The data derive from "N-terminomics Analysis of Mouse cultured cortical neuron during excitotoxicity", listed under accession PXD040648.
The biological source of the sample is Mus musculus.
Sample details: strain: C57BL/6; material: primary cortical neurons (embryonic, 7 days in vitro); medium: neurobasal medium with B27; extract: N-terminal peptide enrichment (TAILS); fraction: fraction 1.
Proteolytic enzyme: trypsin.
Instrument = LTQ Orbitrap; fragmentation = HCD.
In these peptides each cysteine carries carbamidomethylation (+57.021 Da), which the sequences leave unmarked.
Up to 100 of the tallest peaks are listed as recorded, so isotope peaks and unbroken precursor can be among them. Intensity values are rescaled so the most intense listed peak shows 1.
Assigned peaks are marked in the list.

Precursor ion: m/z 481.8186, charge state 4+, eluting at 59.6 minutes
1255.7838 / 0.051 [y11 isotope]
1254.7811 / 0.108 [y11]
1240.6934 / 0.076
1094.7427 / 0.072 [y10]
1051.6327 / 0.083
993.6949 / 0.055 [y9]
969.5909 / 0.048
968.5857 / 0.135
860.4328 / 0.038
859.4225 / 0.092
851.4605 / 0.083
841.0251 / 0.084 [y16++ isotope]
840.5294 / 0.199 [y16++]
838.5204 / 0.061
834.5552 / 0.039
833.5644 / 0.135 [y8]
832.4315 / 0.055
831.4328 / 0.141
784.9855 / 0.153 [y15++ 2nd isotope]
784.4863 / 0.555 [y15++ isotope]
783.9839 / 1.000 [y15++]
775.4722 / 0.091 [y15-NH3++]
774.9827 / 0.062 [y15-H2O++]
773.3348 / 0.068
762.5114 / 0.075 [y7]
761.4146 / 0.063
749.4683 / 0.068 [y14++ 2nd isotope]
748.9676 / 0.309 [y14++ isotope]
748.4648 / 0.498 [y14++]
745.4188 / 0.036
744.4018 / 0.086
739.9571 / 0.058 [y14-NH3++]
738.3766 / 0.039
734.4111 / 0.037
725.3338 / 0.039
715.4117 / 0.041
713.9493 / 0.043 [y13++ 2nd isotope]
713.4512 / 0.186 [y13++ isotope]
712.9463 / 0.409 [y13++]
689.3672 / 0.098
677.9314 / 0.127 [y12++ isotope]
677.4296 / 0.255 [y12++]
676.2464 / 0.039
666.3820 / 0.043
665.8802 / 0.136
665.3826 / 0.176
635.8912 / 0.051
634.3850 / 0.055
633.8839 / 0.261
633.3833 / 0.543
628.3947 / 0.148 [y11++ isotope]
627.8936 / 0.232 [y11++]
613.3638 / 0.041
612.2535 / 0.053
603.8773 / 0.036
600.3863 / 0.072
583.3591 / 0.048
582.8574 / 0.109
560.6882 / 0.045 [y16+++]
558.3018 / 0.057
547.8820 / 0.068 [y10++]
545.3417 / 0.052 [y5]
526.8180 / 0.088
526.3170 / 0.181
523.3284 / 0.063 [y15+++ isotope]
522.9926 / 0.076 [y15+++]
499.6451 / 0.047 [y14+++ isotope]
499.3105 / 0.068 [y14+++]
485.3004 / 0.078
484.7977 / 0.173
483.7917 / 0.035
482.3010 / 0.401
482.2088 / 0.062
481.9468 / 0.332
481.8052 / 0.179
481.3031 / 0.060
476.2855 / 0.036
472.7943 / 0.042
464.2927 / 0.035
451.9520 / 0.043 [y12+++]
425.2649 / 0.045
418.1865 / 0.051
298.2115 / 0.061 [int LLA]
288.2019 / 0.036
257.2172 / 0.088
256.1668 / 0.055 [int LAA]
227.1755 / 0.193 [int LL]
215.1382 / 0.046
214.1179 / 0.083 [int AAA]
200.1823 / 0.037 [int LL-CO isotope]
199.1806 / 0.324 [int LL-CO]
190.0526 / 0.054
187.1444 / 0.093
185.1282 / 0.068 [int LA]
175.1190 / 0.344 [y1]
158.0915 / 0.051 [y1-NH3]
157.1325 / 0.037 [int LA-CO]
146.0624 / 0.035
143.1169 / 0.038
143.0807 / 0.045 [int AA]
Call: [+32.0564]-VLLAAAVCTK[+32.0564]AGK[+32.0564]AIVSR (prob. 90%)
Mods: a deuterated dimethyl label on the N-terminus, a deuterated dimethyl label on K10 and a deuterated dimethyl label on K13 | Theoretical neutral mass: 1923.2456 Da | Bonds covered: 12 of 17 | From protein: Coatomer subunit delta (Arcn1, Q5XJY5) | Stretches of unproven order: V1-L2, G12-K13, A14-S17